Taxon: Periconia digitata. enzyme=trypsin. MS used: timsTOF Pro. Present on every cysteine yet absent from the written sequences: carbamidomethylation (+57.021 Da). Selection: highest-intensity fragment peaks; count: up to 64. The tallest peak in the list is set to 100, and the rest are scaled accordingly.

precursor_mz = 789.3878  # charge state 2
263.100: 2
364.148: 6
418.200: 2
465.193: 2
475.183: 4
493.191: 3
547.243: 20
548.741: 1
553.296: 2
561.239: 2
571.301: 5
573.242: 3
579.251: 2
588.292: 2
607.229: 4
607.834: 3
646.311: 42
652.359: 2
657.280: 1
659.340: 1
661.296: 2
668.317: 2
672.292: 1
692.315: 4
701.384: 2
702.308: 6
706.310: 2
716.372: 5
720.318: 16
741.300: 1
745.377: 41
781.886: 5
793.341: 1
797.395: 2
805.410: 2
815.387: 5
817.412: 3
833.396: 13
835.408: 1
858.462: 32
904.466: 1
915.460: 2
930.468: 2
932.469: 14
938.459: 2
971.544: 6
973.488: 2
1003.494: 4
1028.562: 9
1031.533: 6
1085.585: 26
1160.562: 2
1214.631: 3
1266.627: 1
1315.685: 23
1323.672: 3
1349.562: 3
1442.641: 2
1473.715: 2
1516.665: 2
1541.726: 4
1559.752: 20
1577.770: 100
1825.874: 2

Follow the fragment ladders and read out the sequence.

The precursor is at m/z 789.3878, its charge is 2+, and its neutral mass is 1576.761 Da.

y ladder, read from the C-terminal end, beginning with water plus a proton (19.018):
y(n) 418.200: +399.182 = an open gap
y(n) 547.243: +129.043 = E
y(n) 646.311: +99.068 = V
y(n) 745.377: +99.066 = V
y(n) 858.462: +113.085 = L/I
y(n) 971.544: +113.082 = L/I
y(n) 1028.562: +57.018 = G
y(n) 1085.585: +57.023 = G
y(n) 1214.631: +129.046 = E
y(n) 1315.685: +101.054 = T
Spacing between the final y ion and MH+: 262.08 = perhaps D + F, or M + M (order unknown)

b ions: N-terminus first, starting mass one proton (1.007):
b2 263.100: +262.093 = perhaps D + F, or M + M (order unknown)
b3 364.148: +101.048 = T
b4 493.191: +129.043 = E
b(n) 607.229: +114.038 = tentatively N, or G + G
b(n) 720.318: +113.089 = L/I
b(n) 833.396: +113.078 = L/I
b(n) 932.469: +99.073 = V
b(n) 1031.533: +99.064 = V
b(n) 1160.562: +129.029 = E
From the final b ion to the full peptide (MH+, water subtracted): 399.20 = an open gap

Sequence with mass gaps: [262.093]TEGGLLVVE[399.182]. Any L could be I.

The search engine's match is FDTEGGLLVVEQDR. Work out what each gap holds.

FD weighs 262.095, for the gap of 262.093.
QDR weighs 399.187, for the gap of 399.182.
Whole peptide: calculated 1576.773 Da, measured 1576.761.

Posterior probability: 99%
Explained peaks: {"1577.770": "parent", "646.311": "y5", "745.377": "y6", "858.462": "y7", "1085.585": "y10", "1315.685": "y12", "547.243": "y4", "720.318": "b7", "932.469": "b9", "833.396": "b8", "1028.562": "y9", "702.308": "b7-H2O", "1031.533": "b10", "364.148": "b3", "971.544": "y8", "815.387": "b8-H2O", "607.229": "b6", "692.315": "a7", "475.183": "b4-H2O", "493.191": "b4", "1214.631": "y11", "465.193": "a4", "1160.562": "b11", "418.200": "y3", "263.100": "b2", "904.466": "a9"}